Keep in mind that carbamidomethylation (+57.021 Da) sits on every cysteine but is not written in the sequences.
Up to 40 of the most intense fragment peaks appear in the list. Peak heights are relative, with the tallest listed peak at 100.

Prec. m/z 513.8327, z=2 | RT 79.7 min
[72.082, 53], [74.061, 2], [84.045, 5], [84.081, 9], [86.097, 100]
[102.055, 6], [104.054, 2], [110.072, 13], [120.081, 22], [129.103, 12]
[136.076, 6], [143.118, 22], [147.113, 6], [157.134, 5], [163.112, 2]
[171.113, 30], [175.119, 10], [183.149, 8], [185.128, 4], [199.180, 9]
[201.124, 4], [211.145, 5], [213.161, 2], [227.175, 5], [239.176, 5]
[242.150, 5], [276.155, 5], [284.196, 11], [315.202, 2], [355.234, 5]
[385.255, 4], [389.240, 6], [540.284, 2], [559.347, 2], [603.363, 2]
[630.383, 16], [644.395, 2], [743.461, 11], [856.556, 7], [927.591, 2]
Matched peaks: 72.082 -> V immonium | 84.045 -> E-18 immonium | 84.081 -> K-17 immonium | 86.097 -> L/I immonium | 102.055 -> E immonium | 129.103 -> y1-18 | 143.118 -> a2 | 147.113 -> y1 | 157.134 -> internal AL-28 | 171.113 -> b2 | 185.128 -> internal AL | 199.180 -> internal LL-28 | 213.161 -> internal VL | 227.175 -> internal LL | 242.150 -> internal AAV | 276.155 -> y2 | 284.196 -> b3 | 355.234 -> internal LAAV | 389.240 -> y3 | 559.347 -> y5 | 630.383 -> y6 | 743.461 -> y7 | 856.556 -> y8 | 927.591 -> y9
Possible sequences:
1. VALLAAVLEK (99%)
Monoisotopic mass: 1025.6485 Da | Share of listed intensity explained: 79% | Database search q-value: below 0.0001 | Protein's organism: Myxococcus xanthus | Precursor neutral mass: 1025.651 Da | Residues the ladder does not order: A6-V7

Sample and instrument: The origin of the sample is Myxococcus xanthus DK 1622. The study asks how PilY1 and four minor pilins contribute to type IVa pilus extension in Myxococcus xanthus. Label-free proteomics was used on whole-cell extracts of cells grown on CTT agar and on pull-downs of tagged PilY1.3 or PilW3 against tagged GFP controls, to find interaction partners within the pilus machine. Protease for the digest: trypsin. For these measurements the instrument was Q Exactive.